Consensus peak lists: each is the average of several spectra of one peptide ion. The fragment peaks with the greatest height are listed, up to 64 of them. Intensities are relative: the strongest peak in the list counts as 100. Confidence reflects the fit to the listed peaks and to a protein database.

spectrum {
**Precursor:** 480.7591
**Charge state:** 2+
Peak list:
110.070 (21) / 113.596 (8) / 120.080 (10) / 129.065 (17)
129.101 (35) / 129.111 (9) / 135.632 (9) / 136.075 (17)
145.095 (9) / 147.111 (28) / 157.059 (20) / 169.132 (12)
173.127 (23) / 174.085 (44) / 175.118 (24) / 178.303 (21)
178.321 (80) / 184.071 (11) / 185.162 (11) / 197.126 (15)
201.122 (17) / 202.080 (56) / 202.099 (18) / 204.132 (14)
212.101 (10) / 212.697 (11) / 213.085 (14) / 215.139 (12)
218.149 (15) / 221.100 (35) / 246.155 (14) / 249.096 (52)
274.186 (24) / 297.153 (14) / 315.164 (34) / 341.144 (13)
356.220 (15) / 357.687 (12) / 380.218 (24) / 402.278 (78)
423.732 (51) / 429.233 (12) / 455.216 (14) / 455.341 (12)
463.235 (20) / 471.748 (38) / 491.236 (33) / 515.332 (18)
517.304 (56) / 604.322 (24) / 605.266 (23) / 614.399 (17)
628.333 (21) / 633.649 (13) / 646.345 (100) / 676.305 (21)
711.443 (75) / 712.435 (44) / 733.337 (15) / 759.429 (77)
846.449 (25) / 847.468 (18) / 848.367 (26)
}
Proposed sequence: NSLEDVRK
P(correct): 0.99
Mods: none; Formula: C39H69N13O15; Theoretical neutral mass: 959.5036 Da; Share of listed intensity explained: 41%; Backbone bonds with an ion: 6 of 7; Source protein: Catalase HPII (katE, P21179); Organism: Escherichia coli
What each peak is:
129.101  y1-H2O+
129.111  imm(R)
147.111  y1+
174.085  a2+
184.071  b2-H2O+
202.080  b2+
297.153  b3-H2O+
315.164  b3+
380.218  y6++
402.278  y3+
423.732  y7++
471.748  precursor-H2O++
517.304  y4+
628.333  y5-H2O+
646.345  y5+
759.429  y6+

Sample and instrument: The specimen is from Escherichia coli. Frag. method: HCD.